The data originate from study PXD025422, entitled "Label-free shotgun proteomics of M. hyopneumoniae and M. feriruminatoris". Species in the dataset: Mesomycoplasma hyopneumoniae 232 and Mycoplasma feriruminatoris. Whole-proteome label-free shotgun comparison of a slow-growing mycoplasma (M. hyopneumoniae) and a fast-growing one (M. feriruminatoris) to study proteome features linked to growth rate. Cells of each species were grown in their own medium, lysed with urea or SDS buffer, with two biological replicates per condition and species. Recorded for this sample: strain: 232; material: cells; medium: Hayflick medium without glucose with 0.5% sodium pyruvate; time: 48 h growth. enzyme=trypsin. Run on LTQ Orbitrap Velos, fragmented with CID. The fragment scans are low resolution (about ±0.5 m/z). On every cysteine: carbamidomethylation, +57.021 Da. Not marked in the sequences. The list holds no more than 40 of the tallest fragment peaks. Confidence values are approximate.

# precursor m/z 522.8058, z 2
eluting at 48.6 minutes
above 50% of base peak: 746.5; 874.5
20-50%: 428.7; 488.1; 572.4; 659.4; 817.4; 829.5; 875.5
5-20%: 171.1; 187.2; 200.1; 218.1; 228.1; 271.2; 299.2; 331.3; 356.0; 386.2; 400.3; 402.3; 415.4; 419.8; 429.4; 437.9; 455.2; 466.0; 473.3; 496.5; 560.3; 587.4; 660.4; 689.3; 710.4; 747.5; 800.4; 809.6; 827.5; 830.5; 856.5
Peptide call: GIGASSGIAIAK
Confidence: 99%
Runners-up: -
Formula: C45H81N13O15
Theoretical neutral mass: 1043.5975 Da
Cleavages seen: 8 of 11
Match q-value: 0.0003
Protein match: Phosphoenolpyruvate-protein phosphotransferase (ptsI, Q600I5)
Protein positions: 11-22
Neutral mass: 1043.597 Da
Residues whose order the peaks leave open: G1-I2, G7-I8, A11-K12
Ion assignments: 874.5: y10, 746.5: y8, 817.4: y9, 659.4: y7, 572.4: y6, 875.5: y10 13C, 428.7: y10-H2O++, 299.2: b4, 827.5: b10, 271.2: a4, 228.1: b3, 747.5: y8 13C, 171.1: b2, 856.5: y10-H2O, 402.3: y4, 200.1: a3 or y2-H2O, 437.9: y10++, 218.1: y2, 386.2: b5, 331.3: y3, 809.6: b10-H2O, 473.3: b6, 400.3: y9-H2O++, 800.4: y9-NH3, 660.4: y7 13C, 455.2: b6-H2O